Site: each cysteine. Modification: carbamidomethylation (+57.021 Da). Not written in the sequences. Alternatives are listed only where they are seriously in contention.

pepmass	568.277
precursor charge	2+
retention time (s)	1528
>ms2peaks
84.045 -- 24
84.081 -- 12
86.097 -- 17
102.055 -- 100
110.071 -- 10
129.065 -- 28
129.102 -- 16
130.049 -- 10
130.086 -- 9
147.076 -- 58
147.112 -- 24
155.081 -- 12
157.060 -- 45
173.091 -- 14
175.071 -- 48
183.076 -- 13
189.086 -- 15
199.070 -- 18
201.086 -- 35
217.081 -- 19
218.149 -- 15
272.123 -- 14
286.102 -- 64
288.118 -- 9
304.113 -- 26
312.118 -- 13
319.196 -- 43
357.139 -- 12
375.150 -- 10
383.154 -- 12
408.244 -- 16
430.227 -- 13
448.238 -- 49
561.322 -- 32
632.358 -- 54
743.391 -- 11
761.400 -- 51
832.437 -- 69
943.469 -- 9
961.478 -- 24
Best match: SSEAEAIETAK, 0.99
Modifications: none
Chemical formula: C46H78N12O21
Share of listed intensity explained: 92%
Backbone bonds with an ion: 9 of 10
From protein: Ubiquitin conjugating enzyme E2 N like (gene/pseudogene) (UBE2N, A0A671XIG3)
Location: 131-141
Peak labels: 84.045 [immonium E-H2O], 84.081 [immonium K-NH3], 86.097 [immonium L/I], 102.055 [immonium E], 129.102 [y(1)-H2O], 130.086 [y(1)-NH3], 147.076 [a(2)], 147.112 [y(1)], 155.081 [internal TA-H2O], 157.060 [b(2)-H2O], 173.091 [internal TA], 175.071 [b(2)], 183.076 [internal EA-H2O], 189.086 [internal SE-CO], 199.070 [internal SE-H2O], 201.086 [internal EA], 217.081 [internal SE], 218.149 [y(2)], 272.123 [internal AEA], 286.102 [b(3)-H2O], 288.118 [internal SEA], 304.113 [b(3)], 319.196 [y(3)], 357.139 [b(4)-H2O], 375.150 [b(4)], 430.227 [y(4)-H2O], 448.238 [y(4)], 561.322 [y(5)], 632.358 [y(6)], 743.391 [y(7)-H2O], 761.400 [y(7)], 832.437 [y(8)], 943.469 [y(9)-H2O], 961.478 [y(9)]

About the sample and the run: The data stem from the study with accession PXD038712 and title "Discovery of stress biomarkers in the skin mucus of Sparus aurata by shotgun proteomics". This one is from Sparus aurata. Conditions of this sample: material: skin mucus; treatment: hypoxia. The sample was digested using trypsin. Data acquired on Q Exactive.